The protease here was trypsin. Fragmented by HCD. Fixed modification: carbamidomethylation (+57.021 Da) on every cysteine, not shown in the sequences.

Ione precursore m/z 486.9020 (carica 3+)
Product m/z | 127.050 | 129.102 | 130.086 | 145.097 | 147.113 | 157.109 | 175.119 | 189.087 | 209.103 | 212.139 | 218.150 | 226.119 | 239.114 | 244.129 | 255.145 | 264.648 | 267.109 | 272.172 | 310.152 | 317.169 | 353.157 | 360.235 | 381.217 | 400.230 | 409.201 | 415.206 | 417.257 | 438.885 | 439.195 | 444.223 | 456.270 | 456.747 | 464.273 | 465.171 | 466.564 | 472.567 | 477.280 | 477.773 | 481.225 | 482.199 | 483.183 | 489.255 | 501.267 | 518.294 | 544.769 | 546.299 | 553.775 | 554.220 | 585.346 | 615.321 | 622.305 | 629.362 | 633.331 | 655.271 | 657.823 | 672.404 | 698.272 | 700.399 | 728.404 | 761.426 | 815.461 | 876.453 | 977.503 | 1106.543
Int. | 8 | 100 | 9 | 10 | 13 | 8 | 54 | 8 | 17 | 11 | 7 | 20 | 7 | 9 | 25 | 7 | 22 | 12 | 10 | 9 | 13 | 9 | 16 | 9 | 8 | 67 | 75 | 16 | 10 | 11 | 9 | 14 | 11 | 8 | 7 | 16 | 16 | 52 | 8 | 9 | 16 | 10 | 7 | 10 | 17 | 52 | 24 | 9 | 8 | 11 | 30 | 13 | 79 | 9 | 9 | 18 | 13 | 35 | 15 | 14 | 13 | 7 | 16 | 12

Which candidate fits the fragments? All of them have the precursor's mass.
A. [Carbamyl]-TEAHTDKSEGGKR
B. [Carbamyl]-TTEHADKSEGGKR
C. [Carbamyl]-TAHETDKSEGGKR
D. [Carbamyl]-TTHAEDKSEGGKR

The answer is C. Matched b and y ions stand at 14 for A, 11 for B, 18 for C and 11 for D.

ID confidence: secure
Labelled peaks:
mz,ion
633.331,y6
417.257,y4
415.206,y11+++
175.119,y1
546.299,y5
622.305,y11++
553.775,y10++
267.109,int(HE)
209.103,int(AH)
544.769,y10-H2O++
483.183,int(HETD)
381.217,y7++
977.503,y9
438.885,y12+++
761.426,y7
698.272,b6
353.157,b3
1106.543,y10
615.321,y6-H2O
439.195,int(AHET)
489.255,y9++
317.169,y6++
244.129,int(DK)
657.823,y12++
482.199,b4
360.235,y3
400.230,y4-NH3
481.225,parent-NH3+++
157.109,y1-H2O
876.453,y8
264.648,y5-H2O++
239.114,int(HE-CO)